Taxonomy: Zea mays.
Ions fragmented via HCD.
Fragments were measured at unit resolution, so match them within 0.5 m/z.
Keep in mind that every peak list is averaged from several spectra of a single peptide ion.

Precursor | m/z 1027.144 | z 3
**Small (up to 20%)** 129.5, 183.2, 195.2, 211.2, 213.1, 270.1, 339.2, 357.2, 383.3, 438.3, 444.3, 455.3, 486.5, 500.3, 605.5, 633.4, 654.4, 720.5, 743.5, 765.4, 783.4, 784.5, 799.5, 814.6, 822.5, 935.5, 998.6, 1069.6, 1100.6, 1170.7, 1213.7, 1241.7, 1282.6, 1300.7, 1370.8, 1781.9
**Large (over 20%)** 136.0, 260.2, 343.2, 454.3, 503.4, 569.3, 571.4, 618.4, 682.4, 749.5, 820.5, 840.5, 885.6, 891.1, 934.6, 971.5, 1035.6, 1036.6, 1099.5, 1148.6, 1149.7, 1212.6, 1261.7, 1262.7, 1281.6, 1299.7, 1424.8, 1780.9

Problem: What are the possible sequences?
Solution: GHQDMITGMQLSPDGSYLLTNAMDNELK (0.99)

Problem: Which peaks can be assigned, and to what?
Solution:
m/z 136.0: Imm-Y
m/z 195.2: b(2)
m/z 260.2: y(2)
m/z 438.3: b(4)
m/z 486.5: b(9)++
m/z 503.4: y(4)
m/z 569.3: b(5)
m/z 618.4: y(5)
m/z 654.4: a(6)
m/z 682.4: b(6)
m/z 749.5: y(6)
m/z 765.4: b(7)-H2O
m/z 783.4: b(7)
m/z 820.5: y(7)
m/z 822.5: b(8)-H2O
m/z 840.5: b(8)
m/z 891.1: y(16)++
m/z 934.6: y(8)
m/z 935.5: y(8) 13C
m/z 971.5: b(9)
m/z 1035.6: y(9)
m/z 1036.6: y(9) 13C
m/z 1099.5: b(10)
m/z 1100.6: b(10) 13C
m/z 1148.6: y(10)
m/z 1149.7: y(10) 13C
m/z 1212.6: b(11)
m/z 1213.7: b(11) 13C
m/z 1261.7: y(11)
m/z 1262.7: y(11) 13C
m/z 1281.6: b(12)-H2O
m/z 1299.7: b(12)
m/z 1300.7: b(12) 13C
m/z 1424.8: y(12)
m/z 1780.9: y(16)
m/z 1781.9: y(16) 13C

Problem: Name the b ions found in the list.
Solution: b2, b4, b5, b6, b7, b8, b9, b10, b11 and b12.

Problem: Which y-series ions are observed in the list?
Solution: y2, y4, y5, y6, y7, y8, y9, y10, y11, y12 and y16.